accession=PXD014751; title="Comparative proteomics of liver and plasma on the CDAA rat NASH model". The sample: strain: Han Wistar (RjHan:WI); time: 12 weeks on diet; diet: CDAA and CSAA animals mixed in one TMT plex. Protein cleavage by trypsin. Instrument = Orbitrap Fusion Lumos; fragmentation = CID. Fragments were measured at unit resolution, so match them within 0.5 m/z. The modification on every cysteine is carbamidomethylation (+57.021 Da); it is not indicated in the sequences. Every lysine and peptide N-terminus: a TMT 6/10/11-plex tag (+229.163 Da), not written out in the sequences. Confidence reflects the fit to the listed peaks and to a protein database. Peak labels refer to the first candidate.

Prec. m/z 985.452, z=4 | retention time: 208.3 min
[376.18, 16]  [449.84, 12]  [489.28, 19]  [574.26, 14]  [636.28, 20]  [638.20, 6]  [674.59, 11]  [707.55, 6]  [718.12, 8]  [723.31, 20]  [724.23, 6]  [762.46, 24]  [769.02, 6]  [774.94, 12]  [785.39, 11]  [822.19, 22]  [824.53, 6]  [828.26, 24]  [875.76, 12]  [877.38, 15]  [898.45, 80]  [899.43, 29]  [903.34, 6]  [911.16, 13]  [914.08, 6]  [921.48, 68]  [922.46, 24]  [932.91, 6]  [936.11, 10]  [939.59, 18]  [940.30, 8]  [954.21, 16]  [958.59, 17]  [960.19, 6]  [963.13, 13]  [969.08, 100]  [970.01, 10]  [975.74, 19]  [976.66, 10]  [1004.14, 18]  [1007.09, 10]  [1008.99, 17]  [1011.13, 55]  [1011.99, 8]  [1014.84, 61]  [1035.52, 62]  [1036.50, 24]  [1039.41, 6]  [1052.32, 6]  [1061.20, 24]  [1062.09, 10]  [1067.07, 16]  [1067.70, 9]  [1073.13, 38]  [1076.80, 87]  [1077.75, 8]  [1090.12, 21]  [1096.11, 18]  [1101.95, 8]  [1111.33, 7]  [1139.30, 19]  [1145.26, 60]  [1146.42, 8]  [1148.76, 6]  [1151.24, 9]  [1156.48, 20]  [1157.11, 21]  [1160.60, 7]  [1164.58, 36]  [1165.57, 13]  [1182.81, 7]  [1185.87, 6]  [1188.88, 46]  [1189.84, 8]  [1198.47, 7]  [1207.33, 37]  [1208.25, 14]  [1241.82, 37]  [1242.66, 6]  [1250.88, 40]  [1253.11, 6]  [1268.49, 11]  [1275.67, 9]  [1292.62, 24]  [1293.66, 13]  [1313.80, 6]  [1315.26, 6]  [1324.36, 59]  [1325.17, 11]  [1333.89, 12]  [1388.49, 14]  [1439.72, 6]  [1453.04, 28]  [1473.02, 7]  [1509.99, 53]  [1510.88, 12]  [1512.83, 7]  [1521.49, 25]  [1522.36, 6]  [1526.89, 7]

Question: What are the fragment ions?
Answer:
376.18,y3 +GHY
489.28,y4 +L
636.28,y5 +F
723.31,y6 +S
824.53,y7 +T
921.48,y8 +P
1035.52,y9 +N
1164.58,y10 +E
1292.62,y11 +Q
1439.72,y12 +F
960.19,y16++
1521.49,y26++
1014.84,y26+++
574.26,b3 +DDN
785.39,b5 +PN
898.45,b6 +L
762.46,b11++
875.76,b13++ +PE
911.16,b14++ +A
975.74,b15++ +E
1011.13,b16++ +A
1076.80,b17++ +M
1156.48,b18++ +C
1207.33,b19++ +T
1250.88,b20++ +S
1324.36,b21++ +F
1388.49,b22++ +Q
1453.04,b23++ +E
1509.99,b24++ +N
1067.70,b17-H2O++
1241.82,b20-H2O++
1315.26,b21-H2O++
724.23,y6 M+1
899.43,b6 M+1
922.46,y8 M+1
1036.50,y9 M+1
1165.57,y10 M+1
1293.66,y11 M+1

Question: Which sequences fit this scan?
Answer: DDNPNLPPFQRPEAEAMCTSFQENPTSFLGHY
Estimated confidence: 99%

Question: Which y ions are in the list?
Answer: y3, y4, y5, y6, y7, y8, y9, y10, y11, y12, y16 and y26.